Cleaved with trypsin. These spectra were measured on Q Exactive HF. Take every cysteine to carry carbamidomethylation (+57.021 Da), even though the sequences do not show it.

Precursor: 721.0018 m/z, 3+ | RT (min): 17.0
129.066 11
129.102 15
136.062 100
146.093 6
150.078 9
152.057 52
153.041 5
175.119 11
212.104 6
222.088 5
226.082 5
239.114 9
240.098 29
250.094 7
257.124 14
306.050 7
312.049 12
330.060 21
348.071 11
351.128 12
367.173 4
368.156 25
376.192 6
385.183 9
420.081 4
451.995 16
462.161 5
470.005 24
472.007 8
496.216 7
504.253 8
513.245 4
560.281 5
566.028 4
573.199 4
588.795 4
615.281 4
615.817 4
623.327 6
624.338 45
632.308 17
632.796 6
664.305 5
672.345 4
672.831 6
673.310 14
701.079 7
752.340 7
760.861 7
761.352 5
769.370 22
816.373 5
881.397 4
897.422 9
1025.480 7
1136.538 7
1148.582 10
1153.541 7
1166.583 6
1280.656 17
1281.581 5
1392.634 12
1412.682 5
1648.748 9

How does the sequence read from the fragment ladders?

The precursor's neutral mass is 2159.984 Da, given m/z 721.0018 and charge 3+.

y series, read from the C-terminus, starting from water plus a proton (19.018):
y1 175.119: +156.101 = R
y3 376.192: +201.073 = possibly N + S
y4 504.253: +128.061 = Q
y5 632.308: +128.055 = Q
y6 769.370: +137.062 = H
y7 897.422: +128.052 = Q
y8 1025.480: +128.058 = Q
y9 1153.541: +128.061 = Q
y10 1281.581: +128.040 = Q
From the final y ion to the whole peptide (MH+): 879.41 = a gap, not read here

b series, N-terminal residue first, counted from a proton (1.007):
b(n) 240.098: +239.091 = a gap, not read here
b(n) 368.156: +128.058 = Q
b(n) 496.216: +128.060 = Q
b(n) 752.340: +256.124 = a mass that would fit Q + Q
b(n) 1392.634: +640.294 = a gap, not read here

Joining the ladders at b 752.340 and y 1281.581: 128.08 = Q

The steps fix [239.091]QQ[256.124]QQQQQHQQ[201.073]R, where a mass stands for residues that they leave open.

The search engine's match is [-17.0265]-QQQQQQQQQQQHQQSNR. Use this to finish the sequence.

239.091: [-17.0265]-QQ, 239.091 by calculation
256.124: QQ, 256.117 by calculation
201.073: SN, 201.075 by calculation
Its calculated mass is 2159.981 Da, and the precursor gives 2159.984.

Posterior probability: 99%
Explained peaks: 240.098 is b2, 368.156 is b3, 769.370 is y6, 632.308 is y5, 1392.634 is b11, 351.128 is b3-NH3, 175.119 is y1, 385.183 is y6²⁺, 897.422 is y7, 1648.748 is y13-NH3, 504.253 is y4, 752.340 is b6, 1025.480 is y8, 496.216 is b4, 1136.538 is y9-NH3, 760.861 is y12-NH3²⁺, 1153.541 is y9, 376.192 is y3, 212.104 is a2, 632.796 is y10-NH3²⁺, 1281.581 is y10, 222.088 is b2-H2O, 615.281 is y5-NH3, 513.245 is y8²⁺